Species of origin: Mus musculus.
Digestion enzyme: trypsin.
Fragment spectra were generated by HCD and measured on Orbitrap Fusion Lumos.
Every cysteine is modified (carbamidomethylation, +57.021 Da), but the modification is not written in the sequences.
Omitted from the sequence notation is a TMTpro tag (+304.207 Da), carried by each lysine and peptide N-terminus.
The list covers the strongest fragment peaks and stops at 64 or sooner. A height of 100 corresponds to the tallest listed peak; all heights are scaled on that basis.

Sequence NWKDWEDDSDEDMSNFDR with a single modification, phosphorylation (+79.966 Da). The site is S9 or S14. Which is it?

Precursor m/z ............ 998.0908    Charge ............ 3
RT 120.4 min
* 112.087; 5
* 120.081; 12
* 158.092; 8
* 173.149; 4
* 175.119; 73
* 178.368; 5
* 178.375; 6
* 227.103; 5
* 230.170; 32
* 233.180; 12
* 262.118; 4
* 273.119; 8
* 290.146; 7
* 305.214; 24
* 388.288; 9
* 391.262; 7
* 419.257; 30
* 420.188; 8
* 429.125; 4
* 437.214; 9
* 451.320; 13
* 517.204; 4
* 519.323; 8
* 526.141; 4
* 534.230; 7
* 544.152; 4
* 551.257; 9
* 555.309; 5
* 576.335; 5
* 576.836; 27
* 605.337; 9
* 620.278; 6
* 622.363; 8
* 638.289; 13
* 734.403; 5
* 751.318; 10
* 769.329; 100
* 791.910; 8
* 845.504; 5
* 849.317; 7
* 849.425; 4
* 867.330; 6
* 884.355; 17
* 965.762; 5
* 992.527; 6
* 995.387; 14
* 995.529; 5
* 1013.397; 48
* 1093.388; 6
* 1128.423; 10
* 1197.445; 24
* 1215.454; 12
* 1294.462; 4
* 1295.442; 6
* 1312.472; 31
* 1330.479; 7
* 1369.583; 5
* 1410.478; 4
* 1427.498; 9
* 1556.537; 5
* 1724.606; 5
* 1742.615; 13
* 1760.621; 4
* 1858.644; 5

Checked against y6 at 769.329, y7 at 884.355 and y8 at 1013.397: S9 fits, no fit for S14. The residue carrying it is S9: NWKDWEDDS[Phospho]DEDMSNFDR.

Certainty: 99%
Fragment ions: 112.087 -> imm. R-NH3; 120.081 -> imm. F; 158.092 -> y1-NH3; 175.119 -> y1; 262.118 -> internal-NF; 273.119 -> y2-NH3; 290.146 -> y2; 305.214 -> intact tag; 391.262 -> a1; 419.257 -> b1; 420.188 -> y3-NH3; 437.214 -> y3; 519.323 -> b3²⁺; 534.230 -> y4-NH3; 551.257 -> y4; 576.836 -> b4²⁺; 605.337 -> b2; 620.278 -> y5-H2O; 638.289 -> y5; 734.403 -> b6²⁺; 751.318 -> y6-H2O; 769.329 -> y6; 791.910 -> b7²⁺; 849.425 -> b8²⁺; 867.330 -> y7-NH3; 884.355 -> y7; 995.387 -> y8-H2O; 1013.397 -> y8; 1128.423 -> y9; 1197.445 -> y10-H3PO4; 1312.472 -> y11-H3PO4; 1427.498 -> y12-H3PO4; 1556.537 -> y13-H3PO4; 1742.615 -> y14-H3PO4